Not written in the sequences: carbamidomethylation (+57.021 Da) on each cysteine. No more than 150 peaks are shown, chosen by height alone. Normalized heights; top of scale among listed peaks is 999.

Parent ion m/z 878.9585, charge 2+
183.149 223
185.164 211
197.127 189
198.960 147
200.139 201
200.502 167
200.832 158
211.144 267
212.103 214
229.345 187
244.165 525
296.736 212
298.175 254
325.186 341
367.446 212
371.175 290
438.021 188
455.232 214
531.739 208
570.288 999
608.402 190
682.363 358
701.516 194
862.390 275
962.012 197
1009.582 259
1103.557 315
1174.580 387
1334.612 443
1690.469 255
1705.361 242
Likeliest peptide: VIPLCASWFLPNDPK
Posterior probability: 90%
Mods: only the fixed ones; Theoretical neutral mass: 1755.9018 Da; Mass error: +0.4 ppm; Explained intensity: 44%; Protein match: Thiosulfate sulfurtransferase-like protein (CTHT_0048050, G0SAW7); Residues: 73-87; Observed mass: 1755.902 Da
Ion assignments:
185.164 a2
244.165 y2
325.186 int(LPN)
371.175 int(PLC)
455.232 y4-H2O
570.288 y5
1103.557 y9
1174.580 y10
1334.612 y11

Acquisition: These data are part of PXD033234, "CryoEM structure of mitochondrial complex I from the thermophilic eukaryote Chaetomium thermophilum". Sample: Thermochaetoides thermophila. Sample conditions: material: purified mitochondrial complex I. Protein digestion was performed with trypsin. Run on Orbitrap Fusion Lumos, fragmented with HCD.